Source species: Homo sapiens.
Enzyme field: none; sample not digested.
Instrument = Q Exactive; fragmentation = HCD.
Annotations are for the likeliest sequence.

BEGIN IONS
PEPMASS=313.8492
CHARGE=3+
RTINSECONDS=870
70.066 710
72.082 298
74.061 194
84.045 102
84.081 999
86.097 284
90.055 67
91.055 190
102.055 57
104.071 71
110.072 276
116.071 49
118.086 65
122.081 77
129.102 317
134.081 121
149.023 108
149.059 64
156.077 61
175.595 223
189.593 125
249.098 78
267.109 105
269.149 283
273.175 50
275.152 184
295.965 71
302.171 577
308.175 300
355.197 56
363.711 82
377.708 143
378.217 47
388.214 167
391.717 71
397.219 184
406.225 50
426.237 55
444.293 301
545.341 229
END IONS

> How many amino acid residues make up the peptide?
The peptide has 8 residues.

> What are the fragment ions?
118.086 -> y1; 444.293 -> y4; 545.341 -> y5; 273.175 -> y5++; 406.225 -> y7++; 397.219 -> y7-H2O++; 189.593 -> b3-NH3++; 308.175 -> precursor-NH3+++; 72.082 -> V immonium; 74.061 -> T immonium; 84.045 -> E-H2O immonium; 84.081 -> K-NH3 immonium; 86.097 -> L/I immonium; 102.055 -> E immonium; 110.072 -> H immonium

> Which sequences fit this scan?
KEHTGRLV
P(correct): 0.99

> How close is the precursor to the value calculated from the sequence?
By calculation the m/z is 313.8505, which means an error of -4.2 ppm.